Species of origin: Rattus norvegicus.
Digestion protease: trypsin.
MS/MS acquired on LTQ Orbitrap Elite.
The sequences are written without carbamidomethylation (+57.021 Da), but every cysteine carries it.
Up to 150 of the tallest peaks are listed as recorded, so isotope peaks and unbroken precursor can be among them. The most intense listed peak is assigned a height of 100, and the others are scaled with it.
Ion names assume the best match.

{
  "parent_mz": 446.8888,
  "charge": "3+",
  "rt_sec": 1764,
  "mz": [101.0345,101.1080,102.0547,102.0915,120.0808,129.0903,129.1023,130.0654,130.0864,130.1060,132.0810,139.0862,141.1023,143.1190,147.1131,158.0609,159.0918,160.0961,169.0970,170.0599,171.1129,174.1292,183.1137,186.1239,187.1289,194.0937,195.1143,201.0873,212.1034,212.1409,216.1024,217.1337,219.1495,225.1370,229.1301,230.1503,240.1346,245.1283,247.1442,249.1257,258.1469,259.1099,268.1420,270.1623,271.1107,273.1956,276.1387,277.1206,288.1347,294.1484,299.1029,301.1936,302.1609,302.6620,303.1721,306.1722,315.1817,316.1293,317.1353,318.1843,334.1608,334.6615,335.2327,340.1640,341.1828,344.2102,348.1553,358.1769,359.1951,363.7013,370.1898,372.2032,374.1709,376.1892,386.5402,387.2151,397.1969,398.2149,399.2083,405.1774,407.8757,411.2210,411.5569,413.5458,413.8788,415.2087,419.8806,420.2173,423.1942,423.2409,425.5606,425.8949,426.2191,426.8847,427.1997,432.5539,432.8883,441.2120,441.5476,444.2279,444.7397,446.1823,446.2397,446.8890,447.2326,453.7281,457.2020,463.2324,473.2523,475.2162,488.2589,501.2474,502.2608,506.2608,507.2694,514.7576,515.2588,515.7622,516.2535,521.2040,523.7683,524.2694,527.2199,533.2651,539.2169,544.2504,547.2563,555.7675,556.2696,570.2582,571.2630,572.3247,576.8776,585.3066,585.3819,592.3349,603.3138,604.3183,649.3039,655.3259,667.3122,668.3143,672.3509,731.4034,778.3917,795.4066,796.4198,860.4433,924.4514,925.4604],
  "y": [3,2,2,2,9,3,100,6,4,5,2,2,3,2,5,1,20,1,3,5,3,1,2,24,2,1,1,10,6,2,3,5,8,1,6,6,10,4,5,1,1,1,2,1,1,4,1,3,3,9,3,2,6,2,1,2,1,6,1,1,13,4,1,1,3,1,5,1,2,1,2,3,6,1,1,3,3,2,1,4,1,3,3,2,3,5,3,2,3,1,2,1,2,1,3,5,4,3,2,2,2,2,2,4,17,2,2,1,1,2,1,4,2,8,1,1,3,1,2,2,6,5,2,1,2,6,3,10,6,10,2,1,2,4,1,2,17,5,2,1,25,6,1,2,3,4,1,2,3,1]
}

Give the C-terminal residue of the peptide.
It is lysine (K).

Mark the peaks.
y1-H2O at 129.1023; y5 at 667.3122; imm W at 159.0918; y5-CH4SO at 603.3138; y5++ at 334.1608; y4 at 570.2582; y8++ at 555.7675; imm F at 120.0808; y2 at 294.1484; y4-CH4SO at 506.2608; y5 iso1 at 668.3143; b2 at 229.1301; y8-CH4SO++ at 523.7683; y5-CH4SO++ at 302.1609; PFE internal at 374.1709; b2-NH3 at 212.1034; y2-CH4SO at 230.1503; b4 at 544.2504; y8++ iso1 at 556.2696; y5-CH4SO iso1 at 604.3183; y1 at 147.1131; y8-CH4SO++ iso1 at 524.2694; y1-H2O iso1 at 130.1060; b3 at 415.2087; y1-NH3 at 130.0864; p+++ at 446.8890; y5++ iso1 at 334.6615; y6 at 795.4066; y3-H2O at 405.1774; y3 at 423.1942; y2-NH3 at 277.1206; b1 at 101.0345; y9+++ iso1 at 413.8788; a3 at 387.2151; p-NH3+++ at 441.2120; b3-H2O at 397.1969; y7 at 924.4514; y8-NH3++ at 547.2563; imm E at 102.0547; b4-NH3 at 527.2199; y4 iso1 at 571.2630; y3-CH4SO at 359.1951; y5-H2O at 649.3039; y9+++ at 413.5458; p-NH3+++ iso1 at 441.5476; y5-CH4SO++ iso1 at 302.6620; PFEM(ox) internal at 521.2040; a4 at 516.2535; KWE internal at 444.2279; y7-H2O++ at 453.7281; imm K at 101.1080; y7 iso1 at 925.4604; b5-NH3 at 655.3259; b5 at 672.3509; y2-H2O at 276.1387; imm W iso1 at 160.0961

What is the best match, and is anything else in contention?
#1 (carb)-GKWEKPFEM(ox)K: 0.85
#2 something unlisted: 0.15